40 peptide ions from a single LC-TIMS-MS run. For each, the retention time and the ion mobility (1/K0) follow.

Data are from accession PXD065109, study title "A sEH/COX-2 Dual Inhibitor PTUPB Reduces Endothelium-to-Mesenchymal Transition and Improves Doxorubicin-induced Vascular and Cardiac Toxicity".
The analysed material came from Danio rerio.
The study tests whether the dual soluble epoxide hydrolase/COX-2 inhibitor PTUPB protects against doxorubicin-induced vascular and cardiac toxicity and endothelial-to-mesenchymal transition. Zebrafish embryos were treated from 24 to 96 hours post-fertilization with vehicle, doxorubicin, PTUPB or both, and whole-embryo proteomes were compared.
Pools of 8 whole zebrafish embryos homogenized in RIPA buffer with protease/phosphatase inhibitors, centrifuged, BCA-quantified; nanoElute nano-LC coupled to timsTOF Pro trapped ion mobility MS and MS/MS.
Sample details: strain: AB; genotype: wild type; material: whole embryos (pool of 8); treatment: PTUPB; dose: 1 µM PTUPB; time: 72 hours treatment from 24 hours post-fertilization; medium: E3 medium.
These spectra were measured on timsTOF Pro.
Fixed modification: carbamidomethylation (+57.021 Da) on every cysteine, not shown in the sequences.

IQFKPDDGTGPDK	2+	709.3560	25.8	0.956
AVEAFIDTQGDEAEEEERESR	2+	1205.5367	61.4	1.244
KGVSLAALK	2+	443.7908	28.9	0.782
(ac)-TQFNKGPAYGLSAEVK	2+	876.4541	56.1	1.074
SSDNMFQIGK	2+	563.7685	34.5	0.838
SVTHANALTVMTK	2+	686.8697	29.3	0.944
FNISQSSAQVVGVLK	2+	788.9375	62.2	1.020
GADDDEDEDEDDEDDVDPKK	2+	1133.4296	20.7	1.084
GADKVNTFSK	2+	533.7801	19.7	0.835
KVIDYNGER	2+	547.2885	21.2	0.865
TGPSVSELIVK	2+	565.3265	58.5	0.849
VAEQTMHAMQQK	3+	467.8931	21.3	0.741
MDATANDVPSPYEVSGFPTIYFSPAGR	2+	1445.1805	67.1	1.337
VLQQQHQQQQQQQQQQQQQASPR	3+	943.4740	18.4	0.930
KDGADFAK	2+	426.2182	16.3	0.752
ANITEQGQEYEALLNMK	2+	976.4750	61.1	1.105
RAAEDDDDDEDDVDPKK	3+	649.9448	18.5	0.809
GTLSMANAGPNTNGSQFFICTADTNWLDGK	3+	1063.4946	66.6	1.028
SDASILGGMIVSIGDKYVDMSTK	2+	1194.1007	68.3	1.421
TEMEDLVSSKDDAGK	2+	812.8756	57.8	1.028
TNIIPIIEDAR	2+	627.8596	67.0	0.888
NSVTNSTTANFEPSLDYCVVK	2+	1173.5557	57.3	1.189
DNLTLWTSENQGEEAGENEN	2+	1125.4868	42.7	1.134
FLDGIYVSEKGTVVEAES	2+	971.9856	61.5	1.125
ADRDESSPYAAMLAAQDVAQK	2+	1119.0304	64.5	1.189
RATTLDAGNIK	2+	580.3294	23.3	0.879
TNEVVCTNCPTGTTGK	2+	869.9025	23.4	1.044
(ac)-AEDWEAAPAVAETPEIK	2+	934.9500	48.4	1.220
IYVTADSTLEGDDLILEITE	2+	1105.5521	66.2	1.209
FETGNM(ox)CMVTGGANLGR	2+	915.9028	49.1	1.061
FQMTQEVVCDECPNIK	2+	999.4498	53.6	1.111
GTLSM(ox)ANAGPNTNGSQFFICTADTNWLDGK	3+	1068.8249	65.9	1.013
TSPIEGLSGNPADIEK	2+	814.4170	53.9	1.012
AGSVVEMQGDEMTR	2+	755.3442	45.1	0.982
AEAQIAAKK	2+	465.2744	15.9	0.780
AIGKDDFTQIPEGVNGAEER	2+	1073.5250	62.2	1.136
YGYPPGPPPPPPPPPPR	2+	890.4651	49.5	1.057
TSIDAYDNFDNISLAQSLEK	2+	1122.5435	62.9	1.175
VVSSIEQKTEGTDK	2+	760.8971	21.1	1.008
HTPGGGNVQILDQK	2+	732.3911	27.2	0.969